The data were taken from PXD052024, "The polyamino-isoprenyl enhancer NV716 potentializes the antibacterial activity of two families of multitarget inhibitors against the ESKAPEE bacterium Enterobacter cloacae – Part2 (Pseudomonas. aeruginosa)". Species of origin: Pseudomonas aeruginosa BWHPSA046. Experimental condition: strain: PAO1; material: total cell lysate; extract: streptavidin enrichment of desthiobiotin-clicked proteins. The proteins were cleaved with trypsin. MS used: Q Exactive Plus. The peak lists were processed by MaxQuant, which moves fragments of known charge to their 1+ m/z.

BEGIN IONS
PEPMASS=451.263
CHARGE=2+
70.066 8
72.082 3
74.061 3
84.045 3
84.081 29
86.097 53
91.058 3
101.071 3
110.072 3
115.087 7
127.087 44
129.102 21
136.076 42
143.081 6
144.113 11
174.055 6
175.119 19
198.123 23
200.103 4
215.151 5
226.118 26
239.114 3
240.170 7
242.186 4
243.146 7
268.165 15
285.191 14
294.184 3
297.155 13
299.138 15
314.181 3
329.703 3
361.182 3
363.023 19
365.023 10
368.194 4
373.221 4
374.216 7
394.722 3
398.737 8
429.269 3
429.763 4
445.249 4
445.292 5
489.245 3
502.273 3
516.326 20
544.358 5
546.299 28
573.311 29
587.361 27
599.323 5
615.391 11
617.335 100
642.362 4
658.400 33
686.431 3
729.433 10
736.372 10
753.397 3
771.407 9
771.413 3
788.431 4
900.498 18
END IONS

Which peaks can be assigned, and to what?
- 175.119: y1
- 374.216: y3
- 445.249: y4
- 546.299: y5
- 617.335: y6
- 788.431: y7
- 394.722: y7++
- 285.191: b2
- 599.323: y6-H2O
- 771.413: y7-NH3
- 268.165: b2-NH3
- 74.061: imm T
- 84.045: imm Q-NH3
- 86.097: imm L/I
- 101.071: imm Q

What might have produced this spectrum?
LK(+43.01)ATAAQR
Probability correct: 90%
Competing matches: none found